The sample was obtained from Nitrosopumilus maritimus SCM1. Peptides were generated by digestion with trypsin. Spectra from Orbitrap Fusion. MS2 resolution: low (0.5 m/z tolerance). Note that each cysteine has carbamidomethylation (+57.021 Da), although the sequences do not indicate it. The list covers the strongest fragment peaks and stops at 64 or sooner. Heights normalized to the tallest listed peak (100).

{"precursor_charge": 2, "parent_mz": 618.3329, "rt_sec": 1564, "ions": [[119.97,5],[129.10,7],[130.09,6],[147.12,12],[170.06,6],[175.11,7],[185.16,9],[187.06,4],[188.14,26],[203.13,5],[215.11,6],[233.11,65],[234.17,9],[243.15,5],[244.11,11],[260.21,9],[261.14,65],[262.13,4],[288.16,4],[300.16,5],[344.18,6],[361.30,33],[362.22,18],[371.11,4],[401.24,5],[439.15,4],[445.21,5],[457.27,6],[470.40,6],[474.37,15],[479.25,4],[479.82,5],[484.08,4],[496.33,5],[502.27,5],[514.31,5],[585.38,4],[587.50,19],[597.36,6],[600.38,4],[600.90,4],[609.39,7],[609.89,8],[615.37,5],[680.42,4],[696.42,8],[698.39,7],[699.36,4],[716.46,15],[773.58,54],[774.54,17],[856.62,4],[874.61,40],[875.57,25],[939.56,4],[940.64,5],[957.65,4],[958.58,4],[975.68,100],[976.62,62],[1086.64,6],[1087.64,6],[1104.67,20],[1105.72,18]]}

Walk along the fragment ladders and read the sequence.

The precursor m/z of 618.3329 at charge 2+ translates to a neutral mass of 1234.651 Da.

With water plus a proton (19.018) as the starting point, the y ladder from the C-terminus reads:
y1 147.12: +128.10 = K/Q
y2 260.21: +113.09 = L/I
y3 361.30: +101.09 = T
y4 474.37: +113.07 = L/I
y5 587.50: +113.13 = L/I
y6 716.46: +128.96 = E
y7 773.58: +57.12 = G
y8 874.61: +101.03 = T
y9 975.68: +101.07 = T
y10 1104.67: +128.99 = E
Last y ion to MH+: 130.99 = M

For the b series, read from the N-terminus and start from a proton (1.007):
b2 261.14: +260.13 = tentatively E + M, or F + L/I, or L/I + M(+15.99), or P + Y, order unknown
b3 362.22: +101.08 = T

matched_peptide = METTGELITLK; calculated_mass = 1234.648 Da. The mass differences alone cannot distinguish L from I or K from Q.

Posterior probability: 99%
Marked peaks: y1-H2O (129.10); y1 (147.12); a2 (233.11); b2-H2O (243.15); b2-NH3 (244.11); y2 (260.21); b2 (261.14); y3 (361.30); b3 (362.22); b4-H2O (445.21); y4-NH3 (457.27); y4 (474.37); b5-H2O (502.27); y5 (587.50); p-H2O 2+ (609.39); y6 (716.46); y7 (773.58); y7 13C (774.54); y8-H2O (856.62); y8 (874.61); y9-H2O (957.65); y9 (975.68); y10-H2O (1086.64); y10-NH3 (1087.64); y10 (1104.67); y10 13C (1105.72)